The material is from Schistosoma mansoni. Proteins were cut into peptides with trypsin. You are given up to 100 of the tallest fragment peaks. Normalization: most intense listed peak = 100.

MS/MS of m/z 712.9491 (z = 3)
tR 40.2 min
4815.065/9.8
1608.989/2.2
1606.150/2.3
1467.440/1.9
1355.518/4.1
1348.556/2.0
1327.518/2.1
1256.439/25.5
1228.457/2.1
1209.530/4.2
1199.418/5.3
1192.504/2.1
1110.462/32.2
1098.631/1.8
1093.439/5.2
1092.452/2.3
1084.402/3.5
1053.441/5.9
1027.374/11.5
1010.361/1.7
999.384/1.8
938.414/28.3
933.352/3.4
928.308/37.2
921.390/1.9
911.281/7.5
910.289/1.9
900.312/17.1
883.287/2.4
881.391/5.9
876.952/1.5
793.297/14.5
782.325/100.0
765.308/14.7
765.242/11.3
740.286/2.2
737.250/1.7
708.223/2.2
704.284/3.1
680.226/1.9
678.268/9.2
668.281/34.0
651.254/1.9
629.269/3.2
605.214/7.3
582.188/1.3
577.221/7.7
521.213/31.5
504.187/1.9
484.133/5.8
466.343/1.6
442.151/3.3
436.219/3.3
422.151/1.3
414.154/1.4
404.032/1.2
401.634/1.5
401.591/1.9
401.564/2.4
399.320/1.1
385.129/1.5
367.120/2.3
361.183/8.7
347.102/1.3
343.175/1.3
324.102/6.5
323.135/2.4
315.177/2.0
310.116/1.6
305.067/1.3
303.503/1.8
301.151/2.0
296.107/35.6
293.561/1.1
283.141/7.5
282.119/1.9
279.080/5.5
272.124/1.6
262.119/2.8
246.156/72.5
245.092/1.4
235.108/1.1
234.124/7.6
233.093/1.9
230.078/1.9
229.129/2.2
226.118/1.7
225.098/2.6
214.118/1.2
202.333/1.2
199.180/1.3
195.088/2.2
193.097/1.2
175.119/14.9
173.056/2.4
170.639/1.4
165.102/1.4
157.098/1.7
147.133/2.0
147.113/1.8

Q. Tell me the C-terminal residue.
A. Arginine, i.e. R.

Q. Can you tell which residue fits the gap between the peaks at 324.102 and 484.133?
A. Observed difference: 160.031. Matching residue: cysteine (C) with carbamidomethylation. Residue mass: 160.031.

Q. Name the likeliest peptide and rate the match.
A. C(cam)YC(cam)SHGYVGDGVNFC(cam)DAR [99%]

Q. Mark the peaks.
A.
y6	782.325
y2	246.156
b7	928.308
a2	296.107
y5	668.281
y10	1110.462
y4	521.213
y8	938.414
b11	1256.439
a7	900.312
y1	175.119
b8	1027.374
b6	765.242
y3	361.183
int NF-CO	234.124
b2	324.102
y7	881.391
y9	1053.441
b3	484.133
b10	1199.418
y10-NH3	1093.439
y11	1209.530
b12	1355.518
b9	1084.402
int C(cam)SHG	442.151
int NF	262.119
int SH	225.098
int GD	173.056
int C(cam)SH-H2O	367.120
y10-H2O	1092.452
y2-NH3	229.129
int HG	195.088
b5	708.223
y11-NH3	1192.504
a11	1228.457
a12	1327.518
y8-NH3	921.390
y4-NH3	504.187
y5-NH3	651.254
a5	680.226
int GDG	230.078
int SHG	282.119
b7-H2O	910.289
a8	999.384
a6	737.250
int VG	157.098
int VGD	272.124
int C(cam)SH	385.129
int C(cam)DA	347.102
y3-H2O	343.175
int NFC(cam)	422.151
int VN	214.118